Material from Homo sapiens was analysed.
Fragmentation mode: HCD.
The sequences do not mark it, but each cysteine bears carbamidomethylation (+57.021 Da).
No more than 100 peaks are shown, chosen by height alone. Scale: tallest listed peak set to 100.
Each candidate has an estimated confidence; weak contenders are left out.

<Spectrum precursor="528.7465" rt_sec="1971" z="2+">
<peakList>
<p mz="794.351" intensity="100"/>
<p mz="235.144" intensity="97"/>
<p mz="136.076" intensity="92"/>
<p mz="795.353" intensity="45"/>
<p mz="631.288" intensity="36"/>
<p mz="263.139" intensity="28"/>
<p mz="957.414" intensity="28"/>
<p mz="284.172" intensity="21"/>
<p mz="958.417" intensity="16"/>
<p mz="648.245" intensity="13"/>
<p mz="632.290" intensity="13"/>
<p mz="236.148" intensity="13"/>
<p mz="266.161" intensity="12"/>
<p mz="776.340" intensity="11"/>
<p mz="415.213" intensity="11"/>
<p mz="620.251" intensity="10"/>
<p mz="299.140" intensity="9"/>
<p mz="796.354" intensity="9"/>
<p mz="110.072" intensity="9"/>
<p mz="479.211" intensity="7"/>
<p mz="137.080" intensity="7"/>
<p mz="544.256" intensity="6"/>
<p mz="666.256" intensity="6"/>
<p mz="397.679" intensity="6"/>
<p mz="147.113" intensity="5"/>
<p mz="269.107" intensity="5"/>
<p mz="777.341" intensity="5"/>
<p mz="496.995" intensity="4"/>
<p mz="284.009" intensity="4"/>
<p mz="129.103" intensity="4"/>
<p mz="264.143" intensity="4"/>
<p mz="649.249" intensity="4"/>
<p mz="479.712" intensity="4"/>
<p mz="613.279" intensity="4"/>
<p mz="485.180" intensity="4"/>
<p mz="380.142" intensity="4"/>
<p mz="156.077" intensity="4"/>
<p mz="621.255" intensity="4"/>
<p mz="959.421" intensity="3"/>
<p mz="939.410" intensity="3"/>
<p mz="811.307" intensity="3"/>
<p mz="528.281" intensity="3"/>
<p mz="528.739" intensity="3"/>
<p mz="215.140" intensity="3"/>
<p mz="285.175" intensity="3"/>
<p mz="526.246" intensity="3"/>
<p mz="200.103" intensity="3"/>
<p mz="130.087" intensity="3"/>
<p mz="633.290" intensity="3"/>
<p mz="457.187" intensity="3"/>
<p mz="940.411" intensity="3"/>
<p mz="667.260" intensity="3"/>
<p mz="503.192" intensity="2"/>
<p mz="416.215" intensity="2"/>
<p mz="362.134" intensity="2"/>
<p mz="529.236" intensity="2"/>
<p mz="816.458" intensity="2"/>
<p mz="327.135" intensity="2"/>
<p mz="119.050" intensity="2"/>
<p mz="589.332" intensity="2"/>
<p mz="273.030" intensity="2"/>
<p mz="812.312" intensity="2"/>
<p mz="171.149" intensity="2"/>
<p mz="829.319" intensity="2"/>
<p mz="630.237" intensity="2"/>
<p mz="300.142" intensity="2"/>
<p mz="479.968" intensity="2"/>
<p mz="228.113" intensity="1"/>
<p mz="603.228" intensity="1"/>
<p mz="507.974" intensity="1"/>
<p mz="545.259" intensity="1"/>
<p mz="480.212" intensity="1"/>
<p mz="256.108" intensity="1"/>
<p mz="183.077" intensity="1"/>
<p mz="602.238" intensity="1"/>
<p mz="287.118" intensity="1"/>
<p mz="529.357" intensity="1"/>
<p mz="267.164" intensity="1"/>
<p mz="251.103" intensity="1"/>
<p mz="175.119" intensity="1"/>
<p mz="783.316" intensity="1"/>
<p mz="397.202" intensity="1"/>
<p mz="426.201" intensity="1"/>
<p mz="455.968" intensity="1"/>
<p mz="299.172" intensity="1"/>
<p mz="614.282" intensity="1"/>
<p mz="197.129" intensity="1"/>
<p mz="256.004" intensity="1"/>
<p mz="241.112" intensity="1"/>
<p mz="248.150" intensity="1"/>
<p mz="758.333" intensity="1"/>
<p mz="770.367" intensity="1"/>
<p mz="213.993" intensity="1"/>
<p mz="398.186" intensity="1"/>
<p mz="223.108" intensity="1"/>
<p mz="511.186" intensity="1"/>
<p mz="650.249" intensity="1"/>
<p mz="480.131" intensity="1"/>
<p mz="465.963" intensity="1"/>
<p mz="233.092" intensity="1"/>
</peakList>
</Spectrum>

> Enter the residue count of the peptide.
8 residues in total.

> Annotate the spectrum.
110.072 = Imm-H, 129.103 = y1-18, 130.087 = y1-17, 136.076 = Imm-Y, 137.080 = Imm-Y+i, 147.113 = y1, 223.108 = int YS-28, 233.092 = int YS-18, 235.144 = a2, 236.148 = a2+i, 241.112 = int MH-28, 251.103 = int YS, 263.139 = b2, 264.143 = b2+i, 266.161 = y2-18, 267.164 = y2-18+i, 269.107 = int MH, 284.172 = y2, 285.175 = y2+i, 299.140 = int YY-28, 300.142 = int YY-28+i, 327.135 = int YY, 397.202 = y3-18, 397.679 = y6^2, 398.186 = y3-17, 415.213 = y3, 416.215 = y3+i, 426.201 = b3, 479.211 = y7^2, 479.712 = y7^2+i, 480.212 = y7^2+2i, 485.180 = int SEMH, 511.186 = int YSEM, 526.246 = y4-18, 544.256 = y4, 545.259 = y4+i, 613.279 = y5-18, 614.282 = y5-18+i, 631.288 = y5, 632.290 = y5+i, 633.290 = y5+2i, 776.340 = y6-18, 777.341 = y6-18+i, 794.351 = y6, 795.353 = y6+i, 796.354 = y6+2i, 939.410 = y7-18, 940.411 = y7-18+i, 957.414 = y7, 958.417 = y7+i, 959.421 = y7+2i

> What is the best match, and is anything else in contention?
- VYYSEMHK: 0.99

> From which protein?
Bridging integrator 3 (BIN3, Q9NQY0), residues 207 to 214.

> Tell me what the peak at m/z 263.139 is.
What appears at m/z 263.139 is b2, namely the first 2 residues (VY), charge 1+.

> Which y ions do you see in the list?
y1, y2, y3, y4, y5, y6 and y7.